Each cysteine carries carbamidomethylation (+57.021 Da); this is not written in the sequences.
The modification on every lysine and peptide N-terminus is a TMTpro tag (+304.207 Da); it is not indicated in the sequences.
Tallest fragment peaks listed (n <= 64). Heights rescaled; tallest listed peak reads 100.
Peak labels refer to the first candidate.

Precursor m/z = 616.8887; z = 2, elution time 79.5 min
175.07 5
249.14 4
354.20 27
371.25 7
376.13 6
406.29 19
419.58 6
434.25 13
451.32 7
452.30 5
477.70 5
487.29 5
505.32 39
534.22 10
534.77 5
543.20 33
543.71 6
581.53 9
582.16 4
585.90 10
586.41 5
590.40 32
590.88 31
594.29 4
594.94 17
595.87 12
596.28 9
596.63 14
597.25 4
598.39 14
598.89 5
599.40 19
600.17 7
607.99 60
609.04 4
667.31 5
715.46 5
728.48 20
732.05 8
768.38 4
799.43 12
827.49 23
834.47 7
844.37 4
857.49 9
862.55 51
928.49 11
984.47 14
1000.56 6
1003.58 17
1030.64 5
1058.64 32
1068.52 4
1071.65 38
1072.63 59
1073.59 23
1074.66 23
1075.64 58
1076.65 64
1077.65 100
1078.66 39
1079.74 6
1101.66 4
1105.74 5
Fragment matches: 175.07 y1 | 371.25 y3 | 728.48 y6 | 827.49 y7 | 406.29 b1 | 505.32 b2 | 715.46 b4 | 862.55 b5 | 1058.64 b7 | 354.20 y3-NH3 | 598.39 y5-NH3 | 487.29 b2-H2O | 590.40 a3 | 1030.64 a7 | 607.99 precursor-H2O++
Hits:
* TVLPFPVR, probability 0.98
Mods: only the fixed ones; Elemental formula: C53[13C]7H98N12[15N]2O13; Monoisotopic mass: 1231.7613 Da; Mass error: +1.2 ppm; Matched intensity: 31%; Residues whose order the peaks leave open: L3-P4, P6-V7

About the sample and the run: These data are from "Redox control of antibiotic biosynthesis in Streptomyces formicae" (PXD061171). The specimen is from Streptomyces formicae. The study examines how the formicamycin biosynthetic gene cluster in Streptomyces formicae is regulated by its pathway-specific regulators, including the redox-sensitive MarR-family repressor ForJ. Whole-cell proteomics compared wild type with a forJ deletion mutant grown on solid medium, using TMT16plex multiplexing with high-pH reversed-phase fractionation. Conditions of this sample: material: whole-cell biomass; medium: SFM agar; time: 5 days growth. Peptides were generated by digestion with trypsin. Fragment spectra were generated by CID and measured on Orbitrap Eclipse. Fragments were measured at unit resolution, so match them within 0.5 m/z.